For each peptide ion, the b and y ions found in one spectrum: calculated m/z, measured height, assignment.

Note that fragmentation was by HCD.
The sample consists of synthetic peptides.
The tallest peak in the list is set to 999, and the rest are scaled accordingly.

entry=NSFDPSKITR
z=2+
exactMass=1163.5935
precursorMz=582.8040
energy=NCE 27
M/Z	intensity	ion
175.119	112	y1
202.082	276	b2
276.167	55	y2
349.151	111	b3
351.219	224	y6^2+
389.251	47	y3
408.732	89	y7^2+
464.178	161	b4
482.267	328	y8^2+
517.346	28	y4
525.783	296	y9^2+
604.378	40	y5
701.430	999	y6
816.457	410	y7
889.441	29	b8
963.526	295	y8
990.489	24	b9
1050.558	31	y9
$$$$

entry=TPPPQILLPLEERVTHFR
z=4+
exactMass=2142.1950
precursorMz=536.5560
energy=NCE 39
M/Z	intensity	ion
175.119	110	y1
199.108	34	b2
296.160	32	b3
322.187	25	y2
393.213	8	b4
428.567	74	y10^3+
459.246	26	y3
472.757	138	y7^2+
521.272	142	b5
537.278	135	y8^2+
560.294	34	y4
593.820	201	y9^2+
616.688	6	y15^3+
634.356	264	b6
642.346	999	y10^2+
649.039	13	y16^3+
659.362	37	y5
698.888	179	y11^2+
747.440	87	b7
755.430	100	y12^2+
811.972	46	y13^2+
815.464	6	y6
860.524	8	b8
876.002	17	y14^2+
924.528	17	y15^2+
944.506	5	y7
1283.686	3	y10
$$$$

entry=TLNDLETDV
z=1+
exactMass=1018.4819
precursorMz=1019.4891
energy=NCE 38
M/Z	intensity	ion
215.139	999	b2
233.113	48	y2
329.182	273	b3
444.209	555	b4
$$$$

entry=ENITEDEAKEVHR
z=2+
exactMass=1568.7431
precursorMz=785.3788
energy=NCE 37
M/Z	intensity	ion
175.119	436	y1
244.093	999	b2
312.178	247	y2
357.177	130	b3
370.214	24	y6^2+
411.246	287	y3
458.225	65	b4
492.249	57	y8^2+
540.289	325	y4
556.770	61	y9^2+
607.294	249	y10^2+
663.836	100	y11^2+
668.384	276	y5
702.294	18	b6
739.421	339	y6
868.464	464	y7
983.490	553	y8
1112.533	467	y9
1213.581	782	y10
1326.665	90	y11
$$$$

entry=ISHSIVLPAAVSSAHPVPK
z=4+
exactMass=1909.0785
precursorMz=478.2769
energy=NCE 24
M/Z	intensity	ion
147.113	32	y1
201.123	26	b2
244.166	152	y2
319.187	35	b6^2+
338.182	16	b3
368.211	14	y7^2+
375.729	28	b7^2+
387.552	999	y12^3+
411.727	72	y8^2+
424.255	40	b8^2+
440.287	77	y4
461.261	96	y9^2+
496.780	172	y10^2+
532.298	146	y11^2+
538.298	85	b5
577.346	25	y5
580.825	691	y12^2+
637.367	552	b6
667.377	45	b14^2+
735.415	54	y7
750.451	226	b7
822.447	119	y8
921.515	42	y9
992.552	29	y10
$$$$